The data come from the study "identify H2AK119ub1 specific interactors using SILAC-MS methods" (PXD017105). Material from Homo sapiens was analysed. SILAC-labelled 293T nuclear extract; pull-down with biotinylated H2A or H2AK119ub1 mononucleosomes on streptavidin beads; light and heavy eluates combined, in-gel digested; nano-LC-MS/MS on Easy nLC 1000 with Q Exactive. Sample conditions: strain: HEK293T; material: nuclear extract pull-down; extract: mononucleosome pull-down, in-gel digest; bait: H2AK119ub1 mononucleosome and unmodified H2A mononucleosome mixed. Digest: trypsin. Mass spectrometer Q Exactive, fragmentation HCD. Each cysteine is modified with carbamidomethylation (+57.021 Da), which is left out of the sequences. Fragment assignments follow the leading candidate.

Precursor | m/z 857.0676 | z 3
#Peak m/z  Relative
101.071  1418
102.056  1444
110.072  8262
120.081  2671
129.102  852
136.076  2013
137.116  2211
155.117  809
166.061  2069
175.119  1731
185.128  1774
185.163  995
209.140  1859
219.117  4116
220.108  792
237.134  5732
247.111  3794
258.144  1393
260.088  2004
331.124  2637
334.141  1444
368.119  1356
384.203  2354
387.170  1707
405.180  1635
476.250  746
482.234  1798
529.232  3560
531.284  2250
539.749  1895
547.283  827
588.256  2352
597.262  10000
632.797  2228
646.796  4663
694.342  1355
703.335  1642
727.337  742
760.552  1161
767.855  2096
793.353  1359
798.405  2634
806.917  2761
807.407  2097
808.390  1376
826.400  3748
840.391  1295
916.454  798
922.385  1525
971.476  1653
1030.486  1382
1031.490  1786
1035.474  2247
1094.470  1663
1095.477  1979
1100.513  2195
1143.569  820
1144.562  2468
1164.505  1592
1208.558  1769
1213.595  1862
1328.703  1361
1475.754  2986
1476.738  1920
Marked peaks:
b10^2+ 597.262
imm. H 110.072
b11^2+ 646.796
b7 826.400
b4 529.232
a7 798.405
b10-H2O^2+ 588.256
y4 531.284
y8 1035.474
y9-CH4SO 1100.513
b13^2+ 767.855
b9^2+ 539.749
y10-CH4SO 1213.595
b8^2+ 482.234
y1 175.119
y8-CH4SO 971.476
b12^2+ 703.335
y9 1164.505
y7 922.385
a1 102.056
imm. Q 101.071
b7-H2O 808.390
y6 793.353
internal HDD 368.119
b12-H2O^2+ 694.342
b6 727.337
Putative IDs:
1) EQRDPTVHDDVLELEM(ox)DELNR | 99%
Modified residues: oxidation on M16 | Matched intensity: 48% | Cleavages seen: 13 of 20 | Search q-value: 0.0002 | From protein: DNA-dependent protein kinase catalytic subunit (PRKDC, P78527) | Order taken from the database: E1-D4, P5-T6, M16-D17, E18-N20